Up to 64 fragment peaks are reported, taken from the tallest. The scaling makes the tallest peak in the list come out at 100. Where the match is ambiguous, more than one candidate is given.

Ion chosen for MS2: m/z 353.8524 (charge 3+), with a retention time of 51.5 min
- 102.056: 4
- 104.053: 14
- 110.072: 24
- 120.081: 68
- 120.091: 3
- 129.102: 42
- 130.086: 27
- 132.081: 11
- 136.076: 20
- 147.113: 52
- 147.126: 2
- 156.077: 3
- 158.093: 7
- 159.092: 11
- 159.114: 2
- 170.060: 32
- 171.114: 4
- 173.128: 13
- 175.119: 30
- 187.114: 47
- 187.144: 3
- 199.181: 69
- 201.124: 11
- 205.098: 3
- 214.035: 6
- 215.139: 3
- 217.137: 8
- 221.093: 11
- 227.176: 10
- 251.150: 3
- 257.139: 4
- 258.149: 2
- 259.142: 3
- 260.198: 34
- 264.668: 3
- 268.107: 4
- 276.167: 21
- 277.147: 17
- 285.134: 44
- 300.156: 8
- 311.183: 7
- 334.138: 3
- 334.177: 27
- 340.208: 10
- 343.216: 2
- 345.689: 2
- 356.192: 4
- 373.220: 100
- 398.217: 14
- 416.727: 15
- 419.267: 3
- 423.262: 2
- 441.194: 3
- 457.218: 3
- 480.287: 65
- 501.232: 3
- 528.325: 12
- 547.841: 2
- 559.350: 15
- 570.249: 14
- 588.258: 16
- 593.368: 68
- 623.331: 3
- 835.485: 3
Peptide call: FHLCSVPTR
Assignment confidence: 99%
Next best: none
Modifications: none | Explained intensity: 37% | Bond coverage: 7 of 8 | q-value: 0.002 | From protein: AP-2 complex subunit alpha-2 (Ap2a2, P17427) | Protein's organism: Mus musculus | Measured neutral mass: 1058.535 Da | Stretches of unproven order: F1-H2
Assigned peaks:
imm H	110.072
imm F	120.081
y1-17	158.093
y1	175.119
y3(2+)	187.114
a2	257.139
y2-17	259.142
y2	276.167
b2	285.134
y3-17	356.192
y3	373.220
b3	398.217
int(HLCS)	441.194
b4	501.232
b5-18	570.249
b5	588.258

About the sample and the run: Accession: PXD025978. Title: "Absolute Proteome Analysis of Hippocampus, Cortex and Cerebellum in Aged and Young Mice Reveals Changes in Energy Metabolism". The sample is from Mus musculus. The sample: strain: C57BL/10J; extract: SDS lysate, MED FASP LysC and trypsin digest. The digest was prepared with trypsin. Data were collected with HCD fragmentation on Q Exactive HF.